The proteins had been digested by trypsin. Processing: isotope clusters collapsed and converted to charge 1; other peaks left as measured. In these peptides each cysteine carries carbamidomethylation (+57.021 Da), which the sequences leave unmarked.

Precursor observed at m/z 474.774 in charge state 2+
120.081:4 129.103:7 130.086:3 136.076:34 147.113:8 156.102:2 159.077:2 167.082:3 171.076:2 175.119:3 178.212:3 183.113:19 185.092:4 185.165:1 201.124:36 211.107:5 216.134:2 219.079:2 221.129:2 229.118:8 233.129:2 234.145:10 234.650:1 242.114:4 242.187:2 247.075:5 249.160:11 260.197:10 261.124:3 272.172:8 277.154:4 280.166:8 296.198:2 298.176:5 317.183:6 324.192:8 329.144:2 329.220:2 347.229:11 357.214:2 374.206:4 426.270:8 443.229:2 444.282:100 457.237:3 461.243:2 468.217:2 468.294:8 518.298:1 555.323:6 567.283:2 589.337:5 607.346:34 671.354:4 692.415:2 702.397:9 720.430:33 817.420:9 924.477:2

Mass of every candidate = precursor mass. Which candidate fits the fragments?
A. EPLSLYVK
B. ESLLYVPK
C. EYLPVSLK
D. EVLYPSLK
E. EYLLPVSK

The answer is D.

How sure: 99%
Peak annotations: y(1) = 147.113 | y(2) = 260.197 | y(3) = 347.229 | y(4) = 444.282 | y(5) = 607.346 | y(6) = 720.430 | b(2) = 229.118 | y(1)-H2O = 129.103 | y(1)-NH3 = 130.086 | y(2)-H2O = 242.187 | y(3)-H2O = 329.220 | y(4)-H2O = 426.270 | y(5)-H2O = 589.337 | b(2)-H2O = 211.107 | b(3)-H2O = 324.192 | a(2) = 201.124 | PS-H2O internal = 167.082 | PS internal = 185.092 | YP-CO internal = 233.129 | LY-CO internal = 249.160 | YP internal = 261.124 | LY internal = 277.154 | PSL-H2O internal = 280.166 | PSL internal = 298.176 | LYP internal = 374.206 | LYPS internal = 461.243 | imm(Y) = 136.076